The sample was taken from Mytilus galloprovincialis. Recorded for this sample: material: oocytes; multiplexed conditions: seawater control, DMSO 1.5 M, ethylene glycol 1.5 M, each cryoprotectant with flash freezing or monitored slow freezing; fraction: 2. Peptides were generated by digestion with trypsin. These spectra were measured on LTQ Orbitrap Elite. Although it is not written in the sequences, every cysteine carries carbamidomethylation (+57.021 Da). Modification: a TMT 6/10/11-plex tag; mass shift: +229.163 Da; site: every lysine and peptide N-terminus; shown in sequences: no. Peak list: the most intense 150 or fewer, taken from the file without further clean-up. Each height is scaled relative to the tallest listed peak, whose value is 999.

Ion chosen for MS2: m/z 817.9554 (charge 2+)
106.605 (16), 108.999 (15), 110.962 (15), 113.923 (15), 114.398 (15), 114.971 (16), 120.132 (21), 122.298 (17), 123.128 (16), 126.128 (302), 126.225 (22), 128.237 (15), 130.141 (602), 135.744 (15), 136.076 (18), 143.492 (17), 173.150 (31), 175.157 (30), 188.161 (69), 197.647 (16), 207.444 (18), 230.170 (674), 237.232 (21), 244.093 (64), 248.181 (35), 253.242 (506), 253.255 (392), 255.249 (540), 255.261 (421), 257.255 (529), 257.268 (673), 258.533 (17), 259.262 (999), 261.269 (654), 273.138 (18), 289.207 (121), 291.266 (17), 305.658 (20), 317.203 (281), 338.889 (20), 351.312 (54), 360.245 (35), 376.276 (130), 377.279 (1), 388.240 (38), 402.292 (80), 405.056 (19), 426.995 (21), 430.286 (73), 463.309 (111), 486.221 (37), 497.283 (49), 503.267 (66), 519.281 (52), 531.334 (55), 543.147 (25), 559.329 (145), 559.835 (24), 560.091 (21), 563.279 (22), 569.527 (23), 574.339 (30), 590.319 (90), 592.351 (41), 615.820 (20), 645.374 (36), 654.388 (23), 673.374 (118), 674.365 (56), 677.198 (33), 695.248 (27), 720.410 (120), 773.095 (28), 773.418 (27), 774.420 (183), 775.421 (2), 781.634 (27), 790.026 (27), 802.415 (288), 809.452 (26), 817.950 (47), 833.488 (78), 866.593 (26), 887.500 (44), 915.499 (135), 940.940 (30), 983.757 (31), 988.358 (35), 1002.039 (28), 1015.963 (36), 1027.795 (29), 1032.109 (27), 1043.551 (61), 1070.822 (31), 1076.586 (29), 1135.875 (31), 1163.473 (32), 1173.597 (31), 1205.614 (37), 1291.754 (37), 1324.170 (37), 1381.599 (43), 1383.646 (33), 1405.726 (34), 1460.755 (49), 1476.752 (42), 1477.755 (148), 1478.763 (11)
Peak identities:
ion	m/z
whole tag	230.170
tag reporter	130.141
tag reporter	126.128
b5	802.415
b1	317.203
a5	774.420
b3	559.329
b6	915.499
y1	376.276
a1	289.207
y4	720.410
b4	673.374
y2	463.309
a2	402.292
y5	833.488
b2	430.286
b7	1043.551
a3	531.334
p++	817.950
a6	887.500
y3	592.351
int. IENE	486.221
y8	1205.614
a4	645.374
y3-H2O	574.339
y7	1076.586
a5 13C	775.421
y1 13C	377.279
Top candidate: SIENEIQESK
Certainty: almost certain, 99%
Modifications: only the fixed ones
Calculated mass: 1633.8929 Da
Precursor mass error: +2.1 ppm
Intensity explained: 36%
Cleavages seen: 9 of 9
Observed mass: 1633.896 Da